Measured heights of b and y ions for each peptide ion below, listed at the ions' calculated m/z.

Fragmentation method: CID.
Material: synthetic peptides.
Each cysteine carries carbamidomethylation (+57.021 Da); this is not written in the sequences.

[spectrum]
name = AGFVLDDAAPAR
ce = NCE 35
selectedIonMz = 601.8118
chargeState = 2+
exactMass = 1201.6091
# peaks
175.119 : 40 y1
246.156 : 20 y2
276.134 : 170 b3
343.209 : 999 y3
358.172 : 20 y7^2
375.203 : 220 b4
414.246 : 440 y4
464.248 : 40 y9^2
485.283 : 270 y5
488.287 : 350 b5
537.783 : 120 y10^2
566.293 : 30 y11^2
715.337 : 679 y7
718.341 : 100 b7
789.378 : 330 b8
828.421 : 699 y8
860.415 : 759 b9
927.489 : 170 y9
957.468 : 20 b10
1028.505 : 90 b11

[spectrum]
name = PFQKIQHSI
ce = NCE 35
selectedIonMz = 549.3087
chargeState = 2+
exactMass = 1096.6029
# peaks
219.134 : 46 y2
245.128 : 77 b2
251.145 : 15 b4^2
356.193 : 108 y3
373.187 : 108 b3
427.248 : 92 y7^2
440.245 : 246 b7^2
483.761 : 999 b8^2
484.251 : 415 y4
500.782 : 123 y8^2
501.282 : 138 b4
597.336 : 123 y5
614.366 : 77 b5
725.430 : 123 y6
742.425 : 77 b6
853.489 : 215 y7
879.484 : 46 b7
1000.557 : 46 y8

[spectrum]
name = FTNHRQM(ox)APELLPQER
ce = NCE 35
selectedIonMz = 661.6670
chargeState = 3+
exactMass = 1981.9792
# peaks
249.123 : 36 b2
265.140 : 36 y4^2
328.667 : 71 b5^2
378.224 : 71 y6^2
392.696 : 71 b6^2
432.220 : 71 y3
442.745 : 36 y7^2
466.214 : 357 b7^2
491.272 : 392 y8^2
500.225 : 107 b4
501.732 : 464 b8^2
529.273 : 999 y4
550.259 : 107 b9^2
600.308 : 250 y10^2
614.780 : 357 b10^2
642.357 : 606 y5
656.326 : 143 b5
671.322 : 214 b11^2
727.864 : 642 b12^2
742.388 : 321 y12^2
755.441 : 357 y6
776.390 : 143 b13^2
784.385 : 107 b6
810.917 : 500 y13^2
840.420 : 71 b14^2
867.939 : 535 y14^2
884.484 : 143 y7
904.941 : 143 b15^2
918.463 : 178 y15^2
931.420 : 71 b7
981.536 : 785 y8
1002.457 : 178 b8
1052.573 : 71 y9

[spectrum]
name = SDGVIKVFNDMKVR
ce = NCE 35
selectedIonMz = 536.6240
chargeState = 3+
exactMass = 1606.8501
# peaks
175.119 : 110 y1
201.645 : 40 y3^2
203.066 : 50 b2
260.088 : 90 b3
267.165 : 200 y4^2
274.187 : 80 y2
324.679 : 30 y5^2
350.205 : 10 b7^2
359.156 : 80 b4
381.700 : 30 y6^2
402.282 : 160 y3
423.740 : 40 b8^2
455.234 : 130 y7^2
472.240 : 140 b5
480.761 : 90 b9^2
504.768 : 330 y8^2
568.816 : 350 y9^2
600.335 : 50 b6
603.795 : 30 b11^2
625.358 : 989 y10^2
648.350 : 100 y5
667.842 : 50 b12^2
674.892 : 110 y11^2
699.404 : 60 b7
703.403 : 999 y12^2
717.376 : 110 b13^2
760.916 : 150 y13^2
762.393 : 140 y6
846.472 : 30 b8
909.461 : 60 y7
960.515 : 10 b9
1008.530 : 60 y8
1075.542 : 60 b10

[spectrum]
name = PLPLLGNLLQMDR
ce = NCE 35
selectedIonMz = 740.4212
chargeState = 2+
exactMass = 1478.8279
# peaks
421.281 : 70 b4
534.365 : 70 b5
549.245 : 80 y4
591.386 : 30 b6
635.353 : 999 y11^2
662.329 : 60 y5
691.895 : 30 y12^2
775.413 : 20 y6
818.513 : 30 b8
889.456 : 40 y7
931.598 : 30 b9
946.477 : 210 y8
1059.656 : 90 b10
1172.646 : 10 y10
1190.697 : 10 b11
1269.698 : 110 y11
1305.724 : 20 b12

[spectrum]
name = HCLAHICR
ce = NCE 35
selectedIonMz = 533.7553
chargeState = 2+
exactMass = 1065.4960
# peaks
175.119 : 50 y1
293.150 : 10 y4^2
298.097 : 410 b2
310.142 : 10 b5^2
328.668 : 20 y5^2
335.150 : 110 y2
366.684 : 20 b6^2
385.211 : 20 y6^2
411.181 : 110 b3
446.699 : 30 b7^2
448.234 : 150 y3
465.226 : 889 y7^2
482.218 : 210 b4
585.293 : 330 y4
619.277 : 120 b5
656.330 : 460 y5
732.361 : 90 b6
769.414 : 999 y6
892.392 : 60 b7
929.444 : 370 y7

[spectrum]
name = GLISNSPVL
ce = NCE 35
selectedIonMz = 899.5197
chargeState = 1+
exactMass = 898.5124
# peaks
284.197 : 54 b3
328.223 : 408 y3
371.229 : 64 b4
415.255 : 344 y4
485.272 : 140 b5
529.298 : 129 y5
572.304 : 999 b6
616.330 : 505 y6
669.357 : 54 b7
729.414 : 451 y7
768.425 : 763 b8

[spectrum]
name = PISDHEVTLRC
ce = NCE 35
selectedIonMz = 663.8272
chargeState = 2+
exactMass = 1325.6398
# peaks
211.144 : 60 b2
298.176 : 50 b3
335.150 : 140 y2
340.156 : 30 b6^2
413.203 : 300 b4
440.214 : 20 b8^2
448.234 : 130 y3
457.729 : 350 y7^2
515.243 : 60 y8^2
549.281 : 689 y4
550.262 : 450 b5
558.759 : 999 y9^2
574.807 : 969 b10^2
615.301 : 260 y10^2
648.350 : 509 y5
679.305 : 240 b6
777.392 : 559 y6
778.373 : 440 b7
879.421 : 70 b8
914.451 : 789 y7
992.505 : 90 b9
1029.478 : 190 y8
1116.510 : 709 y9
1148.606 : 40 b10
1229.594 : 20 y10

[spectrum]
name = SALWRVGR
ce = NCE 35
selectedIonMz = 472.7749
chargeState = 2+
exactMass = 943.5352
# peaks
159.076 : 437 b2
175.119 : 375 y1
232.140 : 291 y2
244.159 : 42 y4^2
272.160 : 291 b3
331.209 : 853 y3
337.198 : 416 y5^2
385.719 : 770 b7^2
393.740 : 874 y6^2
429.259 : 375 y7^2
458.240 : 770 b4
487.310 : 166 y4
614.341 : 624 b5
673.389 : 312 y5
713.409 : 166 b6
770.431 : 999 b7
786.473 : 104 y6